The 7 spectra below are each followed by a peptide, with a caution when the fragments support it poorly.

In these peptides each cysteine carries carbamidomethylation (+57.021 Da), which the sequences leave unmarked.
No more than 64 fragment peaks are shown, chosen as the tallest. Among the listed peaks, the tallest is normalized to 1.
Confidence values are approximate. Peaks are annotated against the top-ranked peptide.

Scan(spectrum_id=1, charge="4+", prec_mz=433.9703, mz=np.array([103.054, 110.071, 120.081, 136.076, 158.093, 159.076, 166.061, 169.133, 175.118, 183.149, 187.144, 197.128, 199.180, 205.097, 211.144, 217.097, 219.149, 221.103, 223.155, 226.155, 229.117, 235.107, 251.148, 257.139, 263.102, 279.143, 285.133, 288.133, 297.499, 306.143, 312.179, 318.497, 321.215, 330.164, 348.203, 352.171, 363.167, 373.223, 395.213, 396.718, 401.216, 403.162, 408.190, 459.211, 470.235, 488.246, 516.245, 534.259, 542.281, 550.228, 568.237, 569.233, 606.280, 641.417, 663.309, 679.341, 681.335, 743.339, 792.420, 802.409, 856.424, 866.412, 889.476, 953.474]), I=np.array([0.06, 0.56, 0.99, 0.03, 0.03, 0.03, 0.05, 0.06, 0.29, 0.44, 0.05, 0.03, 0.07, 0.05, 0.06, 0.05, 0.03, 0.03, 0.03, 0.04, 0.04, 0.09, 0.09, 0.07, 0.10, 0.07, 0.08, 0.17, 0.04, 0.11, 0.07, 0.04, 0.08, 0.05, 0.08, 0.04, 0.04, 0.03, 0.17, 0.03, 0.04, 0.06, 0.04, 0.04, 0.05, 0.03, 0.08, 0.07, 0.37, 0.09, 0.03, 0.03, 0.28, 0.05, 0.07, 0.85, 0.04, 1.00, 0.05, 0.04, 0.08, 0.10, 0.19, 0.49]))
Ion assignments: 175.118: y1 +R, 312.179: y2 +H, 606.280: y4 +YM, 743.339: y5 +H, 856.424: y6 +I, 953.474: y7 +P, 318.497: y7³⁺, 205.097: b2 +FG, 306.143: b3 +T, 534.259: b5 +ID, 158.093: y1-NH3, 288.133: b3-H2O, 401.216: b4-H2O, 516.245: b5-H2O, 663.309: b6-H2O, 159.076: int(GT), 169.133: int(VP-CO), 183.149: int(PI-CO), 197.128: int(VP), 211.144: int(PI), 223.155: int(IH-CO), 229.117: int(ID), 235.107: int(DF-CO), 251.148: int(IH), 263.102: int(DF), 330.164: int(TID), 348.203: int(PIH), 110.071: imm H, 120.081: imm F, 136.076: imm Y
Best candidate: FGTIDFVPIHYMHR 99%
Cleavages seen: 9 of 13; Observed mass: 1731.852 Da

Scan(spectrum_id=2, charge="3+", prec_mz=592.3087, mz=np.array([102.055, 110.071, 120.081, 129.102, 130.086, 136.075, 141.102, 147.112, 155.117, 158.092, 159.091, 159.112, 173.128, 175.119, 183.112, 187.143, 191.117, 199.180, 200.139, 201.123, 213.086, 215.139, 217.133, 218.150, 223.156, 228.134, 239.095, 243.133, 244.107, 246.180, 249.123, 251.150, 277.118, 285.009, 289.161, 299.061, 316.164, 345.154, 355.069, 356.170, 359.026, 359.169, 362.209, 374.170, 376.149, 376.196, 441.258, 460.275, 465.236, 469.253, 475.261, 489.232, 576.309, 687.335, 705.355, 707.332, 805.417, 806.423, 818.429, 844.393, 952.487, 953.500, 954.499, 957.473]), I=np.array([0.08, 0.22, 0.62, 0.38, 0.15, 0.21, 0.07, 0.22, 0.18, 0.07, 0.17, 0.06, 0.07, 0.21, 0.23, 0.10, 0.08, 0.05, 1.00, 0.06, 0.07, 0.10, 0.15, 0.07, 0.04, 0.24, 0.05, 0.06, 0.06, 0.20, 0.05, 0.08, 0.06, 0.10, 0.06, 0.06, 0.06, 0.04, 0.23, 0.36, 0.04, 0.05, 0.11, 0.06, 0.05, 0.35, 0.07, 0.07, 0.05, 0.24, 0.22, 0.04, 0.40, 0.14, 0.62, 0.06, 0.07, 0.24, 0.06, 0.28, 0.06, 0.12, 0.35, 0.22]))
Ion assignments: 175.119: y1 +R, 289.161: y2 +N, 376.196: y3 +S, 475.261: y4 +V, 576.309: y5 +T, 705.355: y6 +E, 818.429: y7 +I, 356.170: b3 +FAH, 469.253: b4 +L, 844.393: b7 +PYD, 957.473: b8 +L, 158.092: y1-NH3, 359.169: y3-NH3, 687.335: y6-H2O, 805.417: y14-H2O²⁺, 191.117: a2, 441.258: a4, 173.128: int(TV-CO), 183.112: int(TV-H2O), 201.123: int(TV), 215.139: int(IE-CO), 223.156: int(HL-CO), 243.133: int(IE), 251.150: int(HL), 376.149: int(PYD), 489.232: int(LPYD), 102.055: imm E, 110.071: imm H, 120.081: imm F, 136.075: imm Y
Best candidate: FAHLPYDLIETVSNR 99%
Cleavages seen: 10 of 14; Observed mass: 1773.904 Da

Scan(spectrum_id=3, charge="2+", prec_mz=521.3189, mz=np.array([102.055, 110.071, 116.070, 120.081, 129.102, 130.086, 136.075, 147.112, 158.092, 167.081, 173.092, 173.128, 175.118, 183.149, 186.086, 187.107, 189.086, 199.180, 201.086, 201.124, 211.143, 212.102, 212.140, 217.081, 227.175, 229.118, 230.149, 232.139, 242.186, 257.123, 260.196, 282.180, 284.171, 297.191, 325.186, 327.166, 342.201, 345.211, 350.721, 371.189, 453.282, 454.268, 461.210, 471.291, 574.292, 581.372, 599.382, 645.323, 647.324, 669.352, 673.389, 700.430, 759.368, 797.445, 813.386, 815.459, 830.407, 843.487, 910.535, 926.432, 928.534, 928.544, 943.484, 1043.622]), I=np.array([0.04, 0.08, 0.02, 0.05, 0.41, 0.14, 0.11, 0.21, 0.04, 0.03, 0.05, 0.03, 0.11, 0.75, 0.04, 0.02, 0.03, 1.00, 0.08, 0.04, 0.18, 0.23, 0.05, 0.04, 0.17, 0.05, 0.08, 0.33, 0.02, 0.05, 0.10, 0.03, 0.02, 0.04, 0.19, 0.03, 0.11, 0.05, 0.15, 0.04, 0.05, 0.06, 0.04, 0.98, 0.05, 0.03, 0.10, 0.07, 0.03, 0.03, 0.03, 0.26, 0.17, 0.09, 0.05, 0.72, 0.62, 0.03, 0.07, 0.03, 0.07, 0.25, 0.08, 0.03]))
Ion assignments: 147.112: y1 +K, 260.196: y2 +I, 471.291: y4 +PN, 599.382: y5 +K, 700.430: y6 +T, 350.721: y6²⁺, 815.459: y7 +D, 928.544: y8 +L, 227.175: b2 +LL, 342.201: b3 +D, 129.102: y1-H2O, 130.086: y1-NH3, 242.186: y2-H2O, 453.282: y4-H2O, 454.268: y4-NH3, 797.445: y7-H2O, 910.535: y8-H2O, 199.180: a2, 189.086: int(DT-CO), 201.124: int(LD-CO), 212.102: int(PN), 212.140: int(TK-H2O), 217.081: int(DT), 229.118: int(LD), 230.149: int(TK), 325.186: int(PNI)
Best candidate: LLDTKPNIK 99%
Cleavages seen: 7 of 8; Observed mass: 1040.623 Da

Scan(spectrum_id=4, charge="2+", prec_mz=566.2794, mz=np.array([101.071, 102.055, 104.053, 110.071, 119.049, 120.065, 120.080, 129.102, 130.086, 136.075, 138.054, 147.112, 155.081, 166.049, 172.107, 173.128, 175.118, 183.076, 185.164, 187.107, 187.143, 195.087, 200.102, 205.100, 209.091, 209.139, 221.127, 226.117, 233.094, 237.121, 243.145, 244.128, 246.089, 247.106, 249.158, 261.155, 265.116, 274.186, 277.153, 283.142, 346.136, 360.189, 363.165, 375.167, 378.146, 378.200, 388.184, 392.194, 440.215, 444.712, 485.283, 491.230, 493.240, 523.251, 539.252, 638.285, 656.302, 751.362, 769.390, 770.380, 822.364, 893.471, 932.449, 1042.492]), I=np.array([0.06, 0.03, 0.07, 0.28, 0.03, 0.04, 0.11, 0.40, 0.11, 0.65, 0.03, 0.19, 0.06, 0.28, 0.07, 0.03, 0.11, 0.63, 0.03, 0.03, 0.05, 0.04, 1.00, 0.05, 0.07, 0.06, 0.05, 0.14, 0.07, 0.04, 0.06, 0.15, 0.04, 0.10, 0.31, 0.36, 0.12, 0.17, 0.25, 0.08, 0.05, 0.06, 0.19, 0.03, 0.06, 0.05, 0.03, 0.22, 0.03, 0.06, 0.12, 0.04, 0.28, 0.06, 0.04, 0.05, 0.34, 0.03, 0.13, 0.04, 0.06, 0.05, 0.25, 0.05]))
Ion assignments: 147.112: y1 +K, 261.155: y2 +N, 392.194: y3 +M, 493.240: y4 +T, 656.302: y5 +Y, 769.390: y6 +I, 932.449: y7 +Y, 200.102: b2 +AQ, 363.165: b3 +Y, 129.102: y1-H2O, 130.086: y1-NH3, 243.145: y2-H2O, 244.128: y2-NH3, 375.167: y3-NH3, 1042.492: y8-H2O, 183.076: b2-NH3, 346.136: b3-NH3, 172.107: a2, 205.100: int(TM-CO), 233.094: int(TM), 237.121: int(YT-CO), 246.089: int(MN), 247.106: int(YT-H2O), 249.158: int(YI-CO), 265.116: int(YT), 277.153: int(YI), 360.189: int(IYT-H2O), 378.200: int(IYT), 440.215: int(YIY), 101.071: imm Q, 104.053: imm M, 136.075: imm Y
Best candidate: AQYIYTMNK 99%
Cleavages seen: 7 of 8; Observed mass: 1130.544 Da

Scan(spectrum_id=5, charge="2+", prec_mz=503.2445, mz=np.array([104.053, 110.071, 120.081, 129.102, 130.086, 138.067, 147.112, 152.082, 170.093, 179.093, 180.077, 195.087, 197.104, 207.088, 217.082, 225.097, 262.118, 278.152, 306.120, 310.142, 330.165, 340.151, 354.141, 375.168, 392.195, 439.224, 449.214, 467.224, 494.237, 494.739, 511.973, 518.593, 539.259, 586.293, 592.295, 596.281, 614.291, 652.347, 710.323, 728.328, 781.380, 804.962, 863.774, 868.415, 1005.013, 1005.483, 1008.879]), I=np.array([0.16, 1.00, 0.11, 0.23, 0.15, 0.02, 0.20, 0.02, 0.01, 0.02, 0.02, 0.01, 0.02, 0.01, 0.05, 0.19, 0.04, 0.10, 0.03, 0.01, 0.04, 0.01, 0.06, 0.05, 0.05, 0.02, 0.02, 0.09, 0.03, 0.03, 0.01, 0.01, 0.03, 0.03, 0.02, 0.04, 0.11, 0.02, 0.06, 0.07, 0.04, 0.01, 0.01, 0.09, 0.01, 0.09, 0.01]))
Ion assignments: 147.112: y1 +K, 278.152: y2 +M, 392.195: y3 +N, 539.259: y4 +F, 652.347: y5 +I, 781.380: y6 +E, 868.415: y7 +S, 225.097: b2 +HS, 354.141: b3 +E, 467.224: b4 +I, 614.291: b5 +F, 728.328: b6 +N, 129.102: y1-H2O, 130.086: y1-NH3, 375.168: y3-NH3, 207.088: b2-H2O, 449.214: b4-H2O, 596.281: b5-H2O, 710.323: b6-H2O, 197.104: a2, 586.293: a5, 494.237: precursor-H2O²⁺, 1005.483: precursor, 217.082: int(SE), 262.118: int(FN), 330.165: int(SEI), 104.053: imm M, 110.071: imm H, 120.081: imm F, 494.739: precursor-H2O²⁺ isotope
Best candidate: HSEIFNMK 50%; else HSELFNMK 50%
The sequence fits with Ile and with Leu.
Observed mass: 1004.474 Da

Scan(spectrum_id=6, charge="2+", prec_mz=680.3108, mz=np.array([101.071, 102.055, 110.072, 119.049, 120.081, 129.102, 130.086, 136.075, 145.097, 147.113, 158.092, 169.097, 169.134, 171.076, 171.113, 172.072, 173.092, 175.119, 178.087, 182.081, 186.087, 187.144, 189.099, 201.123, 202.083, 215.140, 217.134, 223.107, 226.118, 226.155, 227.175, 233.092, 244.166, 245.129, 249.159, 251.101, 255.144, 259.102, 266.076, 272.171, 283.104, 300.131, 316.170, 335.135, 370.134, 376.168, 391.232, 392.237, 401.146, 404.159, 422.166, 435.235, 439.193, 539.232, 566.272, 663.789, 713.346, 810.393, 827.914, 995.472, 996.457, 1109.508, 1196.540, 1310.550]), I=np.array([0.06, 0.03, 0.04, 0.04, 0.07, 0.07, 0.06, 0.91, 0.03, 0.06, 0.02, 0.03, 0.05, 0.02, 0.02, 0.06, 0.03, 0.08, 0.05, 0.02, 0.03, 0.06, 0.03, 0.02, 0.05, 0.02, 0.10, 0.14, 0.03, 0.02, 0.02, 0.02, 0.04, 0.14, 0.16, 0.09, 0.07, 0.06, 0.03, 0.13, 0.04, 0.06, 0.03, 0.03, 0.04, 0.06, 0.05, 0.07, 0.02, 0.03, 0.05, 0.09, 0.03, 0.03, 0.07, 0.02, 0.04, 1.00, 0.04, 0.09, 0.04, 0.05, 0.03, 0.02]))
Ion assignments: 175.119: y1 +R, 272.171: y2 +P, 435.235: y3 +Y, 566.272: y4 +M, 713.346: y5 +F, 810.393: y6 +P, 995.472: y8 +GQ, 1109.508: y9 +N, 1196.540: y10 +S, 251.101: b2 +YS, 422.166: b4 +NG, 158.092: y1-NH3, 255.144: y2-NH3, 233.092: b2-H2O, 404.159: b4-H2O, 223.107: a2, 172.072: int(NG), 186.087: int(GQ), 202.083: int(SN), 217.134: int(PF-CO), 226.118: int(QP), 245.129: int(PF), 259.102: int(SNG), 300.131: int(NGQ), 376.168: int(PFM), 539.232: int(PFMY), 101.071: imm Q, 120.081: imm F, 136.075: imm Y
Best candidate: YSNGQPFMYPR 99%
Cleavages seen: 10 of 10; Observed mass: 1358.607 Da

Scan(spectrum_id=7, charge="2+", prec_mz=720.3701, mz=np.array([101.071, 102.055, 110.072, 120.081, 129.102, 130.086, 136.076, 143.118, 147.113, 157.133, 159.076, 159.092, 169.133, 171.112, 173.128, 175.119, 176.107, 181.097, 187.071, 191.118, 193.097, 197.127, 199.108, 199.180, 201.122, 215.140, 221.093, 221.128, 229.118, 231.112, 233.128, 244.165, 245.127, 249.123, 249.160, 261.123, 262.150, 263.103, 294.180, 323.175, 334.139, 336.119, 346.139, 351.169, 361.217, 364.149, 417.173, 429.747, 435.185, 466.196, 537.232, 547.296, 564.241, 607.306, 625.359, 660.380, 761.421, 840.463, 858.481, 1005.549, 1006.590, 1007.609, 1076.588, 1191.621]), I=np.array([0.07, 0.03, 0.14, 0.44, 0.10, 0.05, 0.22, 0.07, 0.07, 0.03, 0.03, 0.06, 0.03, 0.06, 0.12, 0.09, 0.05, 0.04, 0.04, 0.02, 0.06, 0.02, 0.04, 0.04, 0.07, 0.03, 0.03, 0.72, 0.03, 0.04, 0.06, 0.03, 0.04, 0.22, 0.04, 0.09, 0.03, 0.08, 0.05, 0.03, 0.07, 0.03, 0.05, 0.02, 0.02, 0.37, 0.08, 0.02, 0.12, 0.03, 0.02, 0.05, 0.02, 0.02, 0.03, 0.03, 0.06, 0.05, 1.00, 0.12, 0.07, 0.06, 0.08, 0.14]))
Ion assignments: 175.119: y1 +R, 262.150: y2 +S, 361.217: y3 +V, 547.296: y4 +W, 660.380: y5 +I, 761.421: y6 +T, 858.481: y7 +P, 429.747: y7²⁺, 1005.549: y8 +F, 1076.588: y9 +A, 1191.621: y10 +D, 249.123: b2 +TF, 364.149: b3 +D, 435.185: b4 +A, 245.127: y2-NH3, 840.463: y7-H2O, 231.112: b2-H2O, 346.139: b3-H2O, 417.173: b4-H2O, 564.241: b5-H2O, 221.128: a2, 159.076: int(DA-CO), 171.112: int(PT-CO), 181.097: int(PT-H2O), 187.071: int(DA), 197.127: int(TI-H2O), 199.108: int(PT), 215.140: int(TI), 263.103: int(FD), 334.139: int(FDA), 120.081: imm F, 159.092: imm W
Best candidate: TFDAFPTIWVSR 99%
Cleavages seen: 10 of 11; Observed mass: 1438.726 Da

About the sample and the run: The peptides result from digestion with trypsin. Spectra were acquired on Q Exactive. Fragments with a clear isotope pattern were recalculated as singly charged ions.